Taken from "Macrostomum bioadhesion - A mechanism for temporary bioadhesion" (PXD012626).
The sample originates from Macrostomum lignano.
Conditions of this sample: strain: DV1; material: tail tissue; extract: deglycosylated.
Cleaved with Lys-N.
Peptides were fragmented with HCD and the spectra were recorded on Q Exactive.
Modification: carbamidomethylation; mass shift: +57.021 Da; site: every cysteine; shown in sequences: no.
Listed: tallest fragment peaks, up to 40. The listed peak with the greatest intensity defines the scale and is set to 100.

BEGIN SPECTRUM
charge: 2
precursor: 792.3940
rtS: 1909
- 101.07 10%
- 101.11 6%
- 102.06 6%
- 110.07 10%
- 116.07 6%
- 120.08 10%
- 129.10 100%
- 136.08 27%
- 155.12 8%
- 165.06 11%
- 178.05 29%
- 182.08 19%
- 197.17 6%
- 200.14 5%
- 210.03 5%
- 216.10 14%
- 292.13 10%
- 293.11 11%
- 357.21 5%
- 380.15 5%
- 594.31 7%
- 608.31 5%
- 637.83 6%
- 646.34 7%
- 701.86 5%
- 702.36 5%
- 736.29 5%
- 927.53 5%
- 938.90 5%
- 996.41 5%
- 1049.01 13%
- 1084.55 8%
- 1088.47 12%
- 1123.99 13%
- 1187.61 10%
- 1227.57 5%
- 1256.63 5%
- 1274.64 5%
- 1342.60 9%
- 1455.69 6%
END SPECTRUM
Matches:
  KLDVVRSEMESQY (99%)
Chemical formula: C67H110N18O24S
Calculated mass: 1582.7661 Da
Share of listed intensity explained: 38%
Bond coverage: 7 of 12
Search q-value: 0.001
Observed mass: 1582.773 Da
Peaks accounted for: 182.08 y1, 1227.57 y10, 1342.60 y11, 1455.69 y12, 357.21 b3, 927.53 b8, 1187.61 b10, 594.31 b10++, 1274.64 b11, 637.83 b11++, 701.86 b12++, 292.13 y2-H2O, 293.11 y2-NH3, 380.15 y3-NH3, 1256.63 b11-H2O, 101.11 a1, 101.07 imm Q, 102.06 imm E, 136.08 imm Y, 702.36 b12++ 13C